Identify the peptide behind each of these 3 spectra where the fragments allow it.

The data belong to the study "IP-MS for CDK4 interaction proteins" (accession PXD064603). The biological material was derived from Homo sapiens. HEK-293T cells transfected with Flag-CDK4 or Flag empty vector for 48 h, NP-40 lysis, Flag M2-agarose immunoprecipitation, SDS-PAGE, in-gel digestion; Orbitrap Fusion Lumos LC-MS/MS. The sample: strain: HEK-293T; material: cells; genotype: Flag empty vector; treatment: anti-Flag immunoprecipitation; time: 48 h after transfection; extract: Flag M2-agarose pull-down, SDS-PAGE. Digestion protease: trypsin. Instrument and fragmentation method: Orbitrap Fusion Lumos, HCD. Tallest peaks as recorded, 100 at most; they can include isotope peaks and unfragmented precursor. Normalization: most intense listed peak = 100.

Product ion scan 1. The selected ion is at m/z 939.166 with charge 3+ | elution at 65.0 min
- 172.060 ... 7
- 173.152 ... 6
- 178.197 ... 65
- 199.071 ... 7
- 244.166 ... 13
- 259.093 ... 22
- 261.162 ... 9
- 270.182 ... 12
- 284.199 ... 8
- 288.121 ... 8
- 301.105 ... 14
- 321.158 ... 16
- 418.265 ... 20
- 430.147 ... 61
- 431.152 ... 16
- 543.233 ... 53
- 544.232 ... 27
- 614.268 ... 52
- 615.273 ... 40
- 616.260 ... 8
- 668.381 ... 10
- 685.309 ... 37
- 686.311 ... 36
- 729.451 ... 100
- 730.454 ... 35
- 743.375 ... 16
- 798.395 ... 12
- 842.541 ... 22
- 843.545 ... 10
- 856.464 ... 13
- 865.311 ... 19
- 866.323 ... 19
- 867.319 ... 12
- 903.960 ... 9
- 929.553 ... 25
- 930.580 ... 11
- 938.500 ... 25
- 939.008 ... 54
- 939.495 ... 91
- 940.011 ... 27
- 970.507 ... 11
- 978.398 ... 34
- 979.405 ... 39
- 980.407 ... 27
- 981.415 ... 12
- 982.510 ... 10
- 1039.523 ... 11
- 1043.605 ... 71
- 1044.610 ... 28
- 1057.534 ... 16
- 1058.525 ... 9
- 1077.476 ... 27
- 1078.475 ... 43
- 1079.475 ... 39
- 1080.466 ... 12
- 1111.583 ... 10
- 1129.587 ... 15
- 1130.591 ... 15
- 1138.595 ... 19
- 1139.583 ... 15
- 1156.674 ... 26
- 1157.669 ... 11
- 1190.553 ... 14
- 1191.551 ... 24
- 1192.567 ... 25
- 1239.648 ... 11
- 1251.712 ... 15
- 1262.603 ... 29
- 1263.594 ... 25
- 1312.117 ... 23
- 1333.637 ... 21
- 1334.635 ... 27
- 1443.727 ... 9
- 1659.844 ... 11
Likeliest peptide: no reliable match

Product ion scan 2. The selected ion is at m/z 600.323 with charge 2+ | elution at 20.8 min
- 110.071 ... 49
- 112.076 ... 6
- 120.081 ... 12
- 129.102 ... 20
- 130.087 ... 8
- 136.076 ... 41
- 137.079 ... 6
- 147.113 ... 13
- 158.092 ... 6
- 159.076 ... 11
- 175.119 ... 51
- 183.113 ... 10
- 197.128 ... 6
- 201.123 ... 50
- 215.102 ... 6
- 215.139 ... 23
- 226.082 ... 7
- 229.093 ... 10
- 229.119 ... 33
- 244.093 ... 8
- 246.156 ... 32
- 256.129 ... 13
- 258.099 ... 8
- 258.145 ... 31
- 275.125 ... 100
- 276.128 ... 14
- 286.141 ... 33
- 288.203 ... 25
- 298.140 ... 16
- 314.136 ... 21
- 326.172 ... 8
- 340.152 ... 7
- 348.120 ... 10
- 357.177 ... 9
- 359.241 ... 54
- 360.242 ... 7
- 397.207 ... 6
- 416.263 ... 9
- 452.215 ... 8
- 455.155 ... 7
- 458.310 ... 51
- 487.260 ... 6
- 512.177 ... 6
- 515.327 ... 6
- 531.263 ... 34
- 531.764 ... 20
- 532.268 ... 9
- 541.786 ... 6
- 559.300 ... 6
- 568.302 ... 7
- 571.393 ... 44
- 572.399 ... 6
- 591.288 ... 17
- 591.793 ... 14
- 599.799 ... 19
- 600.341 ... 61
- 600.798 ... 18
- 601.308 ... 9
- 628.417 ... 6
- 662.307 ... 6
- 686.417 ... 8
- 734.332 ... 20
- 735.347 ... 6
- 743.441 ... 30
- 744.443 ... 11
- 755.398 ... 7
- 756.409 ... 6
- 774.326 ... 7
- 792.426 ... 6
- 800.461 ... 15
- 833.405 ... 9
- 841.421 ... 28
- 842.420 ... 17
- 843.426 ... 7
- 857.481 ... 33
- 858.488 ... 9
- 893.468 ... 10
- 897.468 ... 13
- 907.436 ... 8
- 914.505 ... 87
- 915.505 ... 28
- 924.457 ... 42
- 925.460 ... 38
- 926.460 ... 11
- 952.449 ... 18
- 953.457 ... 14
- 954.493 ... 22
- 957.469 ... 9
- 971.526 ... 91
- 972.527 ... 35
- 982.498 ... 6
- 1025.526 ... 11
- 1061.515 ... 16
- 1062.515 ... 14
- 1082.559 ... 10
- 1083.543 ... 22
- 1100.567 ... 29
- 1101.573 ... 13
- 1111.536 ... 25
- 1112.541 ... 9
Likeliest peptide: VE(+57.02)NNDLVIAR
Reliability: tentative
Lower-ranked matches: VENND(+57.02)LVIAR [doubtful]
Annotated peaks, assuming the first: y8 = 914.505; y3 = 359.241; y1 = 175.119; y4 = 458.310; y5 = 571.393; b2 = 286.141; y2 = 246.156; a2 = 258.145; y9 = 1100.567; y8 iso1 = 915.505; b8 = 954.493; y9-17 = 1083.543; y7 = 800.461; y9 iso1 = 1101.573; b9 = 1025.526; y9-18 = 1082.559; y6 = 686.417; y3 iso1 = 360.242; y5 iso1 = 572.399; y1-17 = 158.092; y9-18^2+ = 541.786

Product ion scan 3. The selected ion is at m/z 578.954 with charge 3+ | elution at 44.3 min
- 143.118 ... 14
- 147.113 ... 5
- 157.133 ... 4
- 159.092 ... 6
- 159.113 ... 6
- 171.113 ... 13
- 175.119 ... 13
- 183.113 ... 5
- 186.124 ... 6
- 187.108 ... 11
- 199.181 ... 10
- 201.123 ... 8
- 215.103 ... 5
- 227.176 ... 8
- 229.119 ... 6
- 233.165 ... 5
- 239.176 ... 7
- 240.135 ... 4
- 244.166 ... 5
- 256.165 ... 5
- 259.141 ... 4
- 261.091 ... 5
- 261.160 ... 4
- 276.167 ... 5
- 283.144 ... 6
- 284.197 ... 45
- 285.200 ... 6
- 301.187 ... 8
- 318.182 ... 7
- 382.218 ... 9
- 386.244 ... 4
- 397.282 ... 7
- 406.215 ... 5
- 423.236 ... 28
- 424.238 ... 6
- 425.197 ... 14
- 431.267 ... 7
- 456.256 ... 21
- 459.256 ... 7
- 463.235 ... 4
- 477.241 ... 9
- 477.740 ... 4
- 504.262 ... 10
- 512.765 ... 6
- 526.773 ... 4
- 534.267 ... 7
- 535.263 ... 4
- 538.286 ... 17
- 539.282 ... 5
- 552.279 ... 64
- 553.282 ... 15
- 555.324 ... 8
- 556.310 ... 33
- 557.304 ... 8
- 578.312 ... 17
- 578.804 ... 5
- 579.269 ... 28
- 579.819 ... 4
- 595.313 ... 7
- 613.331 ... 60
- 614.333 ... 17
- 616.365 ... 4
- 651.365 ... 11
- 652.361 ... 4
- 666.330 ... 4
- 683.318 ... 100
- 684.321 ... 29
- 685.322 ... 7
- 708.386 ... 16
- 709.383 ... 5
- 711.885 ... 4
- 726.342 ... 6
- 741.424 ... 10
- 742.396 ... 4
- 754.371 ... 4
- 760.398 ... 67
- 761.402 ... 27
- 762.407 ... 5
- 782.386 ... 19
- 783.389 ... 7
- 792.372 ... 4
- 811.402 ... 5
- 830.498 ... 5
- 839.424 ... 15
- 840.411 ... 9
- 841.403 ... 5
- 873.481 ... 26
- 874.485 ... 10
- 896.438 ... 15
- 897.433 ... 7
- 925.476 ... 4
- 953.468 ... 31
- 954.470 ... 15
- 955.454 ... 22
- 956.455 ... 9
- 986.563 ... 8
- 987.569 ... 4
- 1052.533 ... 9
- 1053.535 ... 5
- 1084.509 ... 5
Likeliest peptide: LC(+71.04)HLLGMNVMEFTR
Reliability: leaning
Lower-ranked matches: -
Annotated peaks: y5 = 683.318; y4 = 552.279; int. LLG = 284.197; b8 = 953.468; y5 iso1 = 684.321; y3 = 423.236; y6 = 782.386; b4 = 538.286; b6 = 708.386; b8 iso1 = 954.470; y7 = 896.438; b7 = 839.424; y4 iso1 = 553.282; b3 = 425.197; y1 = 175.119; b5 = 651.365; b8^2+ = 477.241; b9 = 1052.533; y6 iso1 = 783.389; y5 iso2 = 685.322; y7 iso1 = 897.433; y4-18 = 534.267; int. LLG iso1 = 285.200; y3 iso1 = 424.238; b9 iso1 = 1053.535; y2 = 276.167; b6 iso1 = 709.383; a8 = 925.476; b9^2+ = 526.773; b8^2+ iso1 = 477.740; y2-17 = 259.141